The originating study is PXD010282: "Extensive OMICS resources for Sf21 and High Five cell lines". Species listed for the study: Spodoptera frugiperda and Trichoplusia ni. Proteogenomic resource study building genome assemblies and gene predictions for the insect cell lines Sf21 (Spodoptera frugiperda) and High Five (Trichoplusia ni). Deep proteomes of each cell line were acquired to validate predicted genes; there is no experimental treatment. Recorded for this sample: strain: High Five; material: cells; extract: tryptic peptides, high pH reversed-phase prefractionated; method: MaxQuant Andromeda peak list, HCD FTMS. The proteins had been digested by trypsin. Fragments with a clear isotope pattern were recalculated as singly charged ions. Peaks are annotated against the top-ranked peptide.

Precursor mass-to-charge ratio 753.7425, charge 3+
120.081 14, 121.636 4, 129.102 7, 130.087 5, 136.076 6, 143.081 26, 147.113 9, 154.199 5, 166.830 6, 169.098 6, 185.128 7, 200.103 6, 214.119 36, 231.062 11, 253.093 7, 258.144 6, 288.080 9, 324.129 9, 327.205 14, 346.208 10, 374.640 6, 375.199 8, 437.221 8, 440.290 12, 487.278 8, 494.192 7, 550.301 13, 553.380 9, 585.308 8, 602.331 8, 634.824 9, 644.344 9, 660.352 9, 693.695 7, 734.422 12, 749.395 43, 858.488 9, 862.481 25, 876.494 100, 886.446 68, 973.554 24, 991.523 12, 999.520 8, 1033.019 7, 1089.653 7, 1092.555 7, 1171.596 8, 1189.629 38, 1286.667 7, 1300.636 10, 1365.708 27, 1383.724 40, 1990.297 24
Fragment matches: 147.113 -> y1, 346.208 -> y3, 602.331 -> y5, 749.395 -> y6, 375.199 -> y6^2, 862.481 -> y7, 991.523 -> y8, 1092.555 -> y9, 1189.629 -> y10, 1286.667 -> y11, 1383.724 -> y12, 143.081 -> b2, 214.119 -> b3, 327.205 -> b4, 440.290 -> b5, 553.380 -> b6, 876.494 -> b9, 973.554 -> b10, 487.278 -> b10^2, 129.102 -> y1-18, 130.087 -> y1-17, 258.144 -> y2-17, 585.308 -> y5-17, 1171.596 -> y10-18, 634.824 -> y11-18^2, 1365.708 -> y12-18, 858.488 -> b9-18, 185.128 -> int. AL, 200.103 -> int. QA, 253.093 -> int. HD, 324.129 -> int. AHD, 120.081 -> imm. F
Interpretation: AAALLLAHDPPPTELFQQAQK, 99%
Modifications: none
Explained intensity: 70%
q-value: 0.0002
Source protein: Regulator of G-protein signaling loco isoform X1 (LOC113502048, A0A7E5WEV4)
Location: 839-859